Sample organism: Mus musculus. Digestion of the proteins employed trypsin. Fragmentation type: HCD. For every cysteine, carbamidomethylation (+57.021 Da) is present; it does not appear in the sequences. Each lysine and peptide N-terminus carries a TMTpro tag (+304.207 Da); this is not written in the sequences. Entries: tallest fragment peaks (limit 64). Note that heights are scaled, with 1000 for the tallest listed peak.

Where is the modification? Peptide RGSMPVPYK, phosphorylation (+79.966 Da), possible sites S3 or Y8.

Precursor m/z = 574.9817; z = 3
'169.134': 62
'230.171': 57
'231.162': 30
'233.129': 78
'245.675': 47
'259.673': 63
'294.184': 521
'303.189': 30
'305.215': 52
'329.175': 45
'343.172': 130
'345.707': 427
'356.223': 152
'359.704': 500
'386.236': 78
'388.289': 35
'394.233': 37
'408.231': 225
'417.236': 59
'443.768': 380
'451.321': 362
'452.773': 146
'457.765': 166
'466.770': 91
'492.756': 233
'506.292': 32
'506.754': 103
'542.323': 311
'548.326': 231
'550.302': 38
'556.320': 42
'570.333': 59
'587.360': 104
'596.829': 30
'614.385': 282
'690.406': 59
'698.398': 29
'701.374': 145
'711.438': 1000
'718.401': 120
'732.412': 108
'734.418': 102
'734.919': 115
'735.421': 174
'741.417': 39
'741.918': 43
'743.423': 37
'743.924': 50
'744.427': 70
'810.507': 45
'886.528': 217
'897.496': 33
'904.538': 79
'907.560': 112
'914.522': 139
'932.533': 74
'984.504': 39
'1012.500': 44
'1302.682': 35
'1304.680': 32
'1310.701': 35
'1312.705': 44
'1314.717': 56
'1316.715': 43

The modification resides on S3; written in full, RGS(+79.97)MPVPYK. Modification at S3 explains y3++ at 356.223, y2+ at 614.385 and y3+ at 711.438; modification at Y8 does not.

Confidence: high, 99%
Fragment annotation: b1++ = 231.162, b2++ = 259.673, b3-H3PO4++ = 294.184, intact tag = 305.215, b3++ = 343.172, y3++ = 356.223, b4-H3PO4++ = 359.704, b5-H3PO4++ = 408.231, y1+ = 451.321, b6-H3PO4++ = 457.765, b7-H3PO4++ = 506.292, b6++ = 506.754, precursor-H3PO4+++ = 542.323, b3-H3PO4+ = 587.360, y2+ = 614.385, y3+ = 711.438, b4-H3PO4+ = 718.401, y4+ = 810.507, y5+ = 907.560, b6-H3PO4+ = 914.522, a6+ = 984.504, b6+ = 1012.500